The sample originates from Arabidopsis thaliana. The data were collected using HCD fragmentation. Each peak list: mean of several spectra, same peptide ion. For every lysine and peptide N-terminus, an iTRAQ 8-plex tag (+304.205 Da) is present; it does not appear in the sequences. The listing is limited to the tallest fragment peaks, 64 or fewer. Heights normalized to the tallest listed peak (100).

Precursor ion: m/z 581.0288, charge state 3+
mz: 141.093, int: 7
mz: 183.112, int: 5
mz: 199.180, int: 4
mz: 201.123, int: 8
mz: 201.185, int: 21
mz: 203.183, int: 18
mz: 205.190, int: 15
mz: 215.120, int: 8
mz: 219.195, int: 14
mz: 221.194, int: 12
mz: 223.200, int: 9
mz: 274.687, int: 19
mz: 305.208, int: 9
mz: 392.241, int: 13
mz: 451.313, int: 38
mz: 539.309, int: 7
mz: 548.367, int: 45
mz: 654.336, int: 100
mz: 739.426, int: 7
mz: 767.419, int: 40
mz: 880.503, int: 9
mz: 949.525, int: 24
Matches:
1) SFDLLSLLPK, very strong, 99%
Molecular formula: C68[13C]14H137N17[15N]2O21 | Theoretical neutral mass: 1740.0647 Da | Species: Arabidopsis thaliana | Order not shown by the fragments: S6-L8
Explained peaks: b3 = 654.336 | y2 = 548.367 | b4 = 767.419 | y1 = 451.313 | b6-H2O = 949.525 | y2^2 = 274.687 | b1 = 392.241 | b5 = 880.503 | tag ion = 305.208 | int(LS) = 201.123 | a4 = 739.426 | b2 = 539.309 | int(LS-H2O) = 183.112